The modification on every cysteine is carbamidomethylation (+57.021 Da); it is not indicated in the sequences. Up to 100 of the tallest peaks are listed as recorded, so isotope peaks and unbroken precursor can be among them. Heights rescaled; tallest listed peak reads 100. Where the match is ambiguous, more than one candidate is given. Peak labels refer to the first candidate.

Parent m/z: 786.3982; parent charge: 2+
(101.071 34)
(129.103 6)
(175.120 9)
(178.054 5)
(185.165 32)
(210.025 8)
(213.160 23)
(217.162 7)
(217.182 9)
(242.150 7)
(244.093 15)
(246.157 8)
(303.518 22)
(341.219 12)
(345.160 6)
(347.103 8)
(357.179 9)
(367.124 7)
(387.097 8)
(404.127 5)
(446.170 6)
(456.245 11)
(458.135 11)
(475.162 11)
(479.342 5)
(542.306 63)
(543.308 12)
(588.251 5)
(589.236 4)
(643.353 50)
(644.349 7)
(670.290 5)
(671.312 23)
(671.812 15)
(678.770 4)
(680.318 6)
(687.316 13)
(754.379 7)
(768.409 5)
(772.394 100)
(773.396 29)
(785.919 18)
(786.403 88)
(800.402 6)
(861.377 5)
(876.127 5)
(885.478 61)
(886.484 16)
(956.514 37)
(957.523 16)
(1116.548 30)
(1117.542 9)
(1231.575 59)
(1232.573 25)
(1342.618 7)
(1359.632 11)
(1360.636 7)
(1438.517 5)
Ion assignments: [(101.071, "imm. Q"), (175.120, "y1"), (185.165, "a2"), (213.160, "b2"), (242.150, "internal LQ"), (244.093, "internal QD"), (246.157, "y2"), (341.219, "b3"), (345.160, "internal CAI"), (347.103, "internal DCA"), (357.179, "internal LQD"), (404.127, "internal QDC"), (456.245, "b4"), (475.162, "internal QDCA"), (542.306, "y5"), (543.308, "y5 isotope"), (643.353, "y6"), (670.290, "b6-NH3"), (671.312, "y12-H2O++"), (671.812, "y12-H2O++ isotope"), (680.318, "y12++"), (687.316, "b6"), (754.379, "y7-H2O"), (772.394, "y7"), (773.396, "y7 isotope"), (800.402, "b7"), (885.478, "y8"), (886.484, "y8 isotope"), (956.514, "y9"), (957.523, "y9 isotope"), (1116.548, "y10"), (1117.542, "y10 isotope"), (1231.575, "y11"), (1232.573, "y11 isotope"), (1342.618, "y12-NH3"), (1359.632, "y12"), (1360.636, "y12 isotope")]
Best candidate: VLQDCAIETPAQAR [confident, 99%]
Mods: only the fixed ones
Calculated monoisotopic mass: 1570.7773 Da
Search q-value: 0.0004
Source protein: Phage portal protein (KB449_26425, A0ABT6TQL0)
Location: 242-255
Precursor neutral mass: 1570.782 Da

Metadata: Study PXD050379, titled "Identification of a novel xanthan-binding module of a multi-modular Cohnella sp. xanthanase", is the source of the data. Organism: Cohnella sp. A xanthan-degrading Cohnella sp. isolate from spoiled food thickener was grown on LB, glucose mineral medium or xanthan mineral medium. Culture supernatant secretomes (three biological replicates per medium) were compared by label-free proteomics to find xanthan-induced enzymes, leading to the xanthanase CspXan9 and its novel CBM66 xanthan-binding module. Experimental condition: strain: 56 VKM B-36720; genome: JAZDQE000000000; material: culture supernatant (secretome); extract: in-gel tryptic digest. The digestion used trypsin. Acquisition details: instrument Q Exactive HF, fragmentation HCD.